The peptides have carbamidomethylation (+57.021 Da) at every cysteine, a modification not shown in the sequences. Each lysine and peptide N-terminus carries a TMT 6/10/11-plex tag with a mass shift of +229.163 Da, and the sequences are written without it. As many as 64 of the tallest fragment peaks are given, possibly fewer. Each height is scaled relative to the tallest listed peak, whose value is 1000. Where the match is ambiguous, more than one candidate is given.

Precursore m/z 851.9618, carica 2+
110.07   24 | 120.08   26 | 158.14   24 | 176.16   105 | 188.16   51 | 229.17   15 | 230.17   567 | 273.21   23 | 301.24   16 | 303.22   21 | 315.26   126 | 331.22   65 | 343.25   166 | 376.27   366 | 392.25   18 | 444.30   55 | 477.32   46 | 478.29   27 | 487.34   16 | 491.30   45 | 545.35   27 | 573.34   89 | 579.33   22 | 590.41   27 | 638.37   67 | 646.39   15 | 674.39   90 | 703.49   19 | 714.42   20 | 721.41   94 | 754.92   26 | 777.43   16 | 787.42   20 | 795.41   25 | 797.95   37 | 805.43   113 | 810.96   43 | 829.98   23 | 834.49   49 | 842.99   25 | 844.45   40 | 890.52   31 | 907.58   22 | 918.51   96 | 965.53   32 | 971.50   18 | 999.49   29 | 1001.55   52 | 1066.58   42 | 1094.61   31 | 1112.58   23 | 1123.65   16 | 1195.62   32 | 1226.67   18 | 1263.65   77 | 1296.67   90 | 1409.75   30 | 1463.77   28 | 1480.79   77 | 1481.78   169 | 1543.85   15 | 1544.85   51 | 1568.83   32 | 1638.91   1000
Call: ITETMLM[Oxidation]FDK (0.99)
Monoisotopic mass: 1701.9087 Da; Mass error: +0.2 ppm; Bonds covered: 9 of 9; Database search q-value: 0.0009; Protein match: RRM domain-containing protein (NEMVEDRAFT_v1g108947, A7S8S5); Position in protein: 115-124; Measured neutral mass: 1701.909 Da; Order taken from the database: none
Marked peaks: {"imm(F)": 120.08, "cleaved tag": 230.17, "a1": 315.26, "b1": 343.25, "y1": 376.27, "b2": 444.30, "y2": 491.30, "a3": 545.35, "b3": 573.34, "y3": 638.37, "a4": 646.39, "b4": 674.39, "y4-CH4SO": 721.41, "a5": 777.43, "b5-H2O": 787.42, "b5": 805.43, "y5-CH4SO": 834.49, "a6": 890.52, "b6": 918.51, "y6-CH4SO": 965.53, "b7-CH4SO": 1001.55, "y7-CH4SO": 1066.58, "y8-CH4SO": 1195.62, "b9-CH4SO": 1263.65, "y9-CH4SO": 1296.67}

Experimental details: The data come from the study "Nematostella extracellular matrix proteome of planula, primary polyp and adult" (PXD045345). Sample species: Nematostella vectensis. Conditions of this sample: material: decellularized mesoglea (extracellular matrix). Proteins were proteolysed with trypsin. Recorded on Q Exactive.